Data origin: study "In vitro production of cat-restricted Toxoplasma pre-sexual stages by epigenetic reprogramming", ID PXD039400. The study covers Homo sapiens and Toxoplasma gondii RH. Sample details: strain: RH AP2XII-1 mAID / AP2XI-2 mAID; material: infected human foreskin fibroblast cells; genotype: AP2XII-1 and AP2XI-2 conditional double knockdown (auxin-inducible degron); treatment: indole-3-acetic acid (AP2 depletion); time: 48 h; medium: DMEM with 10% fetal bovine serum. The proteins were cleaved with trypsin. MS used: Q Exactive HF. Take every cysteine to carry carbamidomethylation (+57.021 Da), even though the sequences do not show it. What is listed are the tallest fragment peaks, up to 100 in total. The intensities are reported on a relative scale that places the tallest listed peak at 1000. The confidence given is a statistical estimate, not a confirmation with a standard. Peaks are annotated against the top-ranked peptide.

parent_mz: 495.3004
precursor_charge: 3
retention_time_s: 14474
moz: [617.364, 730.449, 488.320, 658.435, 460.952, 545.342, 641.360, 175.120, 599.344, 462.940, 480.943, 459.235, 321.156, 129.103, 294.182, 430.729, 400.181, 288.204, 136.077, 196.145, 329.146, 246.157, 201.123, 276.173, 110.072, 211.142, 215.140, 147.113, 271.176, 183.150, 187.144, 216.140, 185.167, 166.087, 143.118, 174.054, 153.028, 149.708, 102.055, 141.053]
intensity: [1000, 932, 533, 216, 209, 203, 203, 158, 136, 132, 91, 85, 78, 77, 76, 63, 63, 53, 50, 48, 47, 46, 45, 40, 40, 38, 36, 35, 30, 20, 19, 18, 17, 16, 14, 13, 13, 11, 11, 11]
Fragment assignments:
mz,ion
175.120,y1 +R
288.204,y2 +L
488.320,y4 +SL
617.364,y5 +E
730.449,y6 +L
641.360,b6
271.176,y2-NH3
201.123,int(SL)
329.146,int(EAQ)
400.181,int(EAQA)
102.055,imm(E)
Best hit: IKEAQALLESLLR
Match probability: 0.99
Modifications: none; Explained intensity: 62%; From protein: TPR domain-containing protein (BN1205_079020, B6KAM8); Observed mass: 1482.879 Da